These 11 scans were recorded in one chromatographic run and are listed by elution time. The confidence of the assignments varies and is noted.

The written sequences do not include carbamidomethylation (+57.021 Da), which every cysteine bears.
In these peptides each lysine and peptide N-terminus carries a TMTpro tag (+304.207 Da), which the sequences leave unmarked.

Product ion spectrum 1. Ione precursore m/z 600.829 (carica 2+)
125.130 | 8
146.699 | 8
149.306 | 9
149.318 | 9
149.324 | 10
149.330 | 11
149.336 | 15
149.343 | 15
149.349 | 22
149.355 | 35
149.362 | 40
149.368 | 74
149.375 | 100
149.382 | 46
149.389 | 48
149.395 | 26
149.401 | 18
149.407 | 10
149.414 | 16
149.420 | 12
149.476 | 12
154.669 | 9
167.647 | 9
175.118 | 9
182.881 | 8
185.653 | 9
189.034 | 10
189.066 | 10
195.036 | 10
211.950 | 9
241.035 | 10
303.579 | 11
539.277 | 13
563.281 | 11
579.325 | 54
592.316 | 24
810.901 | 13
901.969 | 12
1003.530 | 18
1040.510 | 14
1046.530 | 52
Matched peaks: -
Plausible peptides: none found

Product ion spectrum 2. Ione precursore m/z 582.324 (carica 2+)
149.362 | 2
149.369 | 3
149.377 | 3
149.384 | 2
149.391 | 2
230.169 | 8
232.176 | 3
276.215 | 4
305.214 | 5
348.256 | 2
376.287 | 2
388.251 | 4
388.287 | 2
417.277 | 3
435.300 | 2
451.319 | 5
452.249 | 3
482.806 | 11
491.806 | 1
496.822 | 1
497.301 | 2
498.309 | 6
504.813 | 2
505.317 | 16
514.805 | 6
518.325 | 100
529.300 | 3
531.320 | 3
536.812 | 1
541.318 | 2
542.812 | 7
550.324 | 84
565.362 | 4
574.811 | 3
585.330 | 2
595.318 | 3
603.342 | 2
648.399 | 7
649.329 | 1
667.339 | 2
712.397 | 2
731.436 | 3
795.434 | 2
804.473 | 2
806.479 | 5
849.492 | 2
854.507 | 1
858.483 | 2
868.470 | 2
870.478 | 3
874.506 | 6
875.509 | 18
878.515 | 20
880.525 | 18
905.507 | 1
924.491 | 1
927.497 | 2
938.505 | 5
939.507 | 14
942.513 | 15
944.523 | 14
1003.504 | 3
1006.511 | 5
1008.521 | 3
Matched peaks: -
Plausible peptides: no reliable match

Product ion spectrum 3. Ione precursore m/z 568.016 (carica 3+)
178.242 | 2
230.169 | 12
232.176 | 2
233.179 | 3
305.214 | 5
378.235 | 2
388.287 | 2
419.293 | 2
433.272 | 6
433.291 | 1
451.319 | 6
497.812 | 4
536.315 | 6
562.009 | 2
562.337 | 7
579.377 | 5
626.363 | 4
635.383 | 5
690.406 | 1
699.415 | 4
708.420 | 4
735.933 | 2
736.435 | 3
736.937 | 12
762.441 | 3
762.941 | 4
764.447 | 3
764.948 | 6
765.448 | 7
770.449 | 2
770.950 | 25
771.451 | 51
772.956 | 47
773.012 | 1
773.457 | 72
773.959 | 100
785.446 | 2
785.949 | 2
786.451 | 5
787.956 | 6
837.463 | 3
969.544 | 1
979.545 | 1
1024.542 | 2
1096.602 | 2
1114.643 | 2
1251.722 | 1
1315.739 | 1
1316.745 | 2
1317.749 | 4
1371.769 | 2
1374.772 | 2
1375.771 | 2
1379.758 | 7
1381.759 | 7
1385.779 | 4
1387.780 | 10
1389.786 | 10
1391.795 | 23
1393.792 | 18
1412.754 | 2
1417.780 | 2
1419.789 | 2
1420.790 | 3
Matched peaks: 451.319 is y1, 579.377 is y2, 708.420 is y3, 765.448 is y4, 497.812 is b4^2+, 562.337 is b5^2+, 1251.722 is b6, 626.363 is b6^2+, 690.406 is y3-H2O, 562.009 is parent-H2O^3+, 305.214 is tag ion
Plausible peptides: {"AKEGEQK": "60%", "something unlisted": "40%"}

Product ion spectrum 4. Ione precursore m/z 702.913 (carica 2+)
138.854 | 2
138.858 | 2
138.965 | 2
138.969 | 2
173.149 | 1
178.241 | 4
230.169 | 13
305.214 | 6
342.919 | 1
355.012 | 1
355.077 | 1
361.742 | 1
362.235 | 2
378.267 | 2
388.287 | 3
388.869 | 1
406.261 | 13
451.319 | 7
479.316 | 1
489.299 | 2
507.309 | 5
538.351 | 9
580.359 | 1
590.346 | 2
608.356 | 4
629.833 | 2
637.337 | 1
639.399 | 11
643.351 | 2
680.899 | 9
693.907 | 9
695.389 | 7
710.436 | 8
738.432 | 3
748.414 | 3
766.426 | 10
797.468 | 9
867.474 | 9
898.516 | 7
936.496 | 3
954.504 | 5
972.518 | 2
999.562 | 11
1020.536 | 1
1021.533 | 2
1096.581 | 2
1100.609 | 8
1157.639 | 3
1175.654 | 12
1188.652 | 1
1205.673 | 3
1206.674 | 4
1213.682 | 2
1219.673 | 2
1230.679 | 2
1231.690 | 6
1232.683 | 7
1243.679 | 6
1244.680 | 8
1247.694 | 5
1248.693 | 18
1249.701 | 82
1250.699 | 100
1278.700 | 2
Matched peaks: 451.319 is y1, 538.351 is y2, 639.399 is y3, 898.516 is y6, 999.562 is y7, 406.261 is b1, 507.309 is b2, 766.426 is b5, 867.474 is b6, 954.504 is b7, 489.299 is b2-H2O, 748.414 is b5-H2O, 936.496 is b7-H2O, 378.267 is a1, 479.316 is a2, 738.432 is a5, 693.907 is parent-H2O^2+, 305.214 is tag ion
Plausible peptides: {"TTATSTSK": "10%", "TTATTSSK": "10%", "TTTATSSK": "10%", "something unlisted": "70%"}

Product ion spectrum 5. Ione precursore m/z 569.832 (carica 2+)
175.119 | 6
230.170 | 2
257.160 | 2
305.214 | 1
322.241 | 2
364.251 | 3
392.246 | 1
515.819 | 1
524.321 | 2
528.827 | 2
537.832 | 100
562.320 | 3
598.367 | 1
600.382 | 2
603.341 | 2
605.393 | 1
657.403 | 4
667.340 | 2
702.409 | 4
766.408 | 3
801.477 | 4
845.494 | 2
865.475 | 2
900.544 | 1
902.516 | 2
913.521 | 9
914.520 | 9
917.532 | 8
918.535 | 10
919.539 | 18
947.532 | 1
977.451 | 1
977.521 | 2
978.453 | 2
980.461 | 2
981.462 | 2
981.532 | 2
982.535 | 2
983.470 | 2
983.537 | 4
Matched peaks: -
Plausible peptides: none found

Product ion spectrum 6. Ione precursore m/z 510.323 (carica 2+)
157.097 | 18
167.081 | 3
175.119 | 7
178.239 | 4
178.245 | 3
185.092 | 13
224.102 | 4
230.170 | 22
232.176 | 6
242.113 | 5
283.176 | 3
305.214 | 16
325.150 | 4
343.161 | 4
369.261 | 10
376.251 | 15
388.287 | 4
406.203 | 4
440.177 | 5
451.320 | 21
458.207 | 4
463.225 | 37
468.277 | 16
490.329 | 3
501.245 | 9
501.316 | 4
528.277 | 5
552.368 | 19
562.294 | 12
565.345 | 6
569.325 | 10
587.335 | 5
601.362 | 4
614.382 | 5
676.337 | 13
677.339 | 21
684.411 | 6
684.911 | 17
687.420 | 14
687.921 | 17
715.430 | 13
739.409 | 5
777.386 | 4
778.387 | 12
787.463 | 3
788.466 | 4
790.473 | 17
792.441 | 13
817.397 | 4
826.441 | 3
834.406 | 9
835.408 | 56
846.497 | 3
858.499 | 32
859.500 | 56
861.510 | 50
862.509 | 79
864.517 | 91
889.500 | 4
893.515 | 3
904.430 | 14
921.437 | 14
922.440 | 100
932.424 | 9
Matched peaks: -
Plausible peptides: no reliable match

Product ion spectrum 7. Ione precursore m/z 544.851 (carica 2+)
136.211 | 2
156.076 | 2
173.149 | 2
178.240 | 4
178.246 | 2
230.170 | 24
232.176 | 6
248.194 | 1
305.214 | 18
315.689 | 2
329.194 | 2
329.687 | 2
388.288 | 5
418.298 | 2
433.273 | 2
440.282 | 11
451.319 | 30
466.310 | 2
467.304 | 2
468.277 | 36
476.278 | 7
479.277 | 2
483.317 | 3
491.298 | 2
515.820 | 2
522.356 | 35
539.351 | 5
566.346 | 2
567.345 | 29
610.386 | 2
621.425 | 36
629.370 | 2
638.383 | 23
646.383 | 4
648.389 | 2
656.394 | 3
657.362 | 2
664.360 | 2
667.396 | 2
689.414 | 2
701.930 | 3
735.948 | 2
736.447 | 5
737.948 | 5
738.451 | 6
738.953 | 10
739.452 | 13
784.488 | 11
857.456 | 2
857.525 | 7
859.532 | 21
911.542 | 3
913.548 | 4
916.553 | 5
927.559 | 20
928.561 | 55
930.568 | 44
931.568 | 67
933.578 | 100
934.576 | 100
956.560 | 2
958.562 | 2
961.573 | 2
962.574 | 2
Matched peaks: -
Plausible peptides: no reliable match

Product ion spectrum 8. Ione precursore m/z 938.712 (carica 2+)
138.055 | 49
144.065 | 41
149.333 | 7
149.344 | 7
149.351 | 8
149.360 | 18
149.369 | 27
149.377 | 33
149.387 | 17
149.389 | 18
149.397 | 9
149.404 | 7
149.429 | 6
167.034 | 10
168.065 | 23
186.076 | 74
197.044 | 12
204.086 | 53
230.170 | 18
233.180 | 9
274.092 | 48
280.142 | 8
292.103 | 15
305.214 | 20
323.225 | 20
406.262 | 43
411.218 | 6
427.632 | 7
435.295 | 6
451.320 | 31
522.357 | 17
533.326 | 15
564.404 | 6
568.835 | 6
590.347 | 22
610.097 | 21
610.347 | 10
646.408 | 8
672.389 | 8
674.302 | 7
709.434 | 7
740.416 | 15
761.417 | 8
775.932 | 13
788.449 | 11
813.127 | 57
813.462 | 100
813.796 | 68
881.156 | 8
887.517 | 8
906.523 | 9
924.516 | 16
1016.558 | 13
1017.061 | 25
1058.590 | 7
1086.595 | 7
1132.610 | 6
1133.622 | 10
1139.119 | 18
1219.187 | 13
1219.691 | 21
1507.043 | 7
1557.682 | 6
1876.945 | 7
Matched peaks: -
Plausible peptides: none found

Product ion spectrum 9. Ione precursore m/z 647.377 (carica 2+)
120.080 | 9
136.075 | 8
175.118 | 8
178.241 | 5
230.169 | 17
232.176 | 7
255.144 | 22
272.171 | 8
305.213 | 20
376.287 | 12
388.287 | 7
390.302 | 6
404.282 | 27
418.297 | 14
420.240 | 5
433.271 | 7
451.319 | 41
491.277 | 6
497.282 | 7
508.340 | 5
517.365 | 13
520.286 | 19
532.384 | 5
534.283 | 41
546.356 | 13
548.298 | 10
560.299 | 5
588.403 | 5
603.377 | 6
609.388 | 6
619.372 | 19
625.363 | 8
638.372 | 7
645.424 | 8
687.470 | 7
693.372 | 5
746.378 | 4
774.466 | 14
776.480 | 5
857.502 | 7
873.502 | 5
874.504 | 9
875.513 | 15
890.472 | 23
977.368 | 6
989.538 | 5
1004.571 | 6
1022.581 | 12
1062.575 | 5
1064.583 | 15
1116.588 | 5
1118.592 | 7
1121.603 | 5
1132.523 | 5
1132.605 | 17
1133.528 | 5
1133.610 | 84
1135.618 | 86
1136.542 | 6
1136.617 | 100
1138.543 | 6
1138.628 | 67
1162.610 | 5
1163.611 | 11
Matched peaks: 175.118 is y1, 272.171 is y2, 520.286 is y4, 548.298 is b2, 774.466 is b4, 875.513 is b5, 1022.581 is b6, 255.144 is y2-NH3, 857.502 is b5-H2O, 1004.571 is b6-H2O, 638.372 is parent-H2O^2+, 120.080 is imm. F, 305.213 is tag ion
Plausible peptides: {"ENLITFPR": "75%", "something unlisted": "25%"}

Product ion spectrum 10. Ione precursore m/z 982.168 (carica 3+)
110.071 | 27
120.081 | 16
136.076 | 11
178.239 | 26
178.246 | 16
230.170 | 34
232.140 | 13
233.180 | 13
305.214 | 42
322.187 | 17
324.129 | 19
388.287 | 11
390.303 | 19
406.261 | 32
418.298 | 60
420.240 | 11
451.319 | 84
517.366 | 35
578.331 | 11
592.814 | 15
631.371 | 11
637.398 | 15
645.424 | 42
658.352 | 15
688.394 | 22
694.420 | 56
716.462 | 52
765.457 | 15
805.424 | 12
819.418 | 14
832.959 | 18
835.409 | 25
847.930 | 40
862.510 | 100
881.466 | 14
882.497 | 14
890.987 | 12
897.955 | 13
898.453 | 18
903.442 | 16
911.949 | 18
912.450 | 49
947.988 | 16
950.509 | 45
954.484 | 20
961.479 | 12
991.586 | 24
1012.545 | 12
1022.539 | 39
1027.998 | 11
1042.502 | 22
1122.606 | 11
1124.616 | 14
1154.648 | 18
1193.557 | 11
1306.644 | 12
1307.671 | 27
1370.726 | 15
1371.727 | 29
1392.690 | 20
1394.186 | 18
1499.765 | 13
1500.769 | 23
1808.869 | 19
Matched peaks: -
Plausible peptides: unidentified

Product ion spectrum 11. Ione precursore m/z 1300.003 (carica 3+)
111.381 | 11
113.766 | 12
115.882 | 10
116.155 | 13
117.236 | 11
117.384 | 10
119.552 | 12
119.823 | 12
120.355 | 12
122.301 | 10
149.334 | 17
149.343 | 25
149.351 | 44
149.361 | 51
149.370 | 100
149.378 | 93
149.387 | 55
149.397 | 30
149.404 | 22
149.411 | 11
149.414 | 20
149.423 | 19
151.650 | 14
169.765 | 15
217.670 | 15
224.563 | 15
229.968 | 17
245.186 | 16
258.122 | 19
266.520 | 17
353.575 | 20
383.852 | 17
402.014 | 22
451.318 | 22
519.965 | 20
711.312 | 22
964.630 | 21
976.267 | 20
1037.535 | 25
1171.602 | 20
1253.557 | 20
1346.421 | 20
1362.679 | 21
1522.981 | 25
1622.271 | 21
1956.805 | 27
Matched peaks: -
Plausible peptides: unknown

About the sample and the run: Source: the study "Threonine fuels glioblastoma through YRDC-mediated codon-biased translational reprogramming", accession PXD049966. The material is from Homo sapiens. The study asks how threonine and the tRNA t6A-modifying enzyme YRDC support elevated translation in glioblastoma stem cells. Proteomes of patient-derived glioblastoma stem cells grown in control or threonine-altered medium were compared using multiplexed TMTpro labelling. Experimental condition: strain: GSC456; material: glioblastoma stem cells; health: glioblastoma; fraction: 04. The digesting enzyme was trypsin. These are HCD spectra acquired on Orbitrap Fusion Lumos.